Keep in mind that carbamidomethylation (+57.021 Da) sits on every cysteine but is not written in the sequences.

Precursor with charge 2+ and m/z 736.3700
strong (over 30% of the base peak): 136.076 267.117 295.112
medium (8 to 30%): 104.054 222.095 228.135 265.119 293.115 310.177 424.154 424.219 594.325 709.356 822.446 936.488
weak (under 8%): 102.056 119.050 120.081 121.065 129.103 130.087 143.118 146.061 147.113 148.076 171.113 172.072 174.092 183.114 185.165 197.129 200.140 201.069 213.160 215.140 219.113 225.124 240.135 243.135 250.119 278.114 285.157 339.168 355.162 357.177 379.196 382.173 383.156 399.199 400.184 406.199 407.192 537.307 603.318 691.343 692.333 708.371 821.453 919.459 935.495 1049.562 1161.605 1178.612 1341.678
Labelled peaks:
a2	267.117
Y immonium	136.076
b2	295.112
M immonium	104.054
y5	594.325
int. YE	293.115
y3	424.219
y2	310.177
b3	424.154
int. LN	228.135
int. YE-CO	265.119
y1-H2O	129.103
y1	147.113
int. NY-CO	250.119
int. ING	285.157
int. ELN-H2O	339.168
y3-NH3	407.192
int. EL-CO	215.140
int. LN-CO	200.140
y1-NH3	130.087
y6	708.371
int. ELN	357.177
y4	537.307
E immonium	102.056
int. EL	243.135
int. EL-H2O	225.124
y6-NH3	691.343
int. YEL	406.199
int. NG	172.072
int. NY	278.114
int. GL	171.113
int. GL-CO	143.118
y8	935.495
y7	821.453
int. NING	399.199
Candidate peptides:
* MYELNINGLNYK 99%
Modified residues: none
Molecular formula: C66H102N16O20S
Theoretical neutral mass: 1470.7177 Da
Precursor error: +5.3 ppm
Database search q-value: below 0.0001
Precursor neutral mass: 1470.725 Da
Residues the ladder does not order: M1-Y2

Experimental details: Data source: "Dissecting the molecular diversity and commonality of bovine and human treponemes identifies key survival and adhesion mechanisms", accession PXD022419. Experimental condition: material: cell pellet. Enzyme: trypsin. The instrument in this experiment was Q Exactive.